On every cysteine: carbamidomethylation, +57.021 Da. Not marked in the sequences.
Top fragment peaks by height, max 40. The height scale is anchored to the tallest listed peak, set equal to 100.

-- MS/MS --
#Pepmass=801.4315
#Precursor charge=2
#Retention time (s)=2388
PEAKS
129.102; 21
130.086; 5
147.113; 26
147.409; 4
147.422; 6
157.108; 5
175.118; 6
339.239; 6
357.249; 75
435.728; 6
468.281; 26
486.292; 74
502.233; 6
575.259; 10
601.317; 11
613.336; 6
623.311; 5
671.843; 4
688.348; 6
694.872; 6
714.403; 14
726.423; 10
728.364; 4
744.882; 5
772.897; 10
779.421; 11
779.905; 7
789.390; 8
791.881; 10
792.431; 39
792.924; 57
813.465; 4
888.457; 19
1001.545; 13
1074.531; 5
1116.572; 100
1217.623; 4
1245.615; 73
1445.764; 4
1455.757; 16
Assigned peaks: 147.113 = y1 +K; 357.249 = y3 +PL; 486.292 = y4 +E; 601.317 = y5 +D; 714.403 = y6 +L; 813.465 = y7 +V; 1445.764 = y13; 575.259 = b5; 688.348 = b6 +L; 789.390 = b7 +T; 888.457 = b8 +V; 1001.545 = b9 +L; 1116.572 = b10 +D; 1245.615 = b11 +E; 623.311 = b11(2+); 671.843 = b12(2+) +P; 1455.757 = b13 +L; 129.102 = y1-H2O; 130.086 = y1-NH3; 339.239 = y3-H2O; 468.281 = y4-H2O; 435.728 = b8-H2O(2+); 1217.623 = a11; 792.431 = p-H2O(2+); 792.924 = p-NH3(2+)
Ranking:
#1 RMSAELTVLDEPLK [secure]
PTMs: none
Elemental formula: C69H120N18O23S
Precursor mass error: -0.6 ppm
Matched intensity: 86%
Cleavages seen: 10 of 13
Neutral mass: 1600.848 Da

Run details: Experimental condition: run type: standard. The technique used to fragment the peptides was HCD. These are synthetic peptides, not a digest.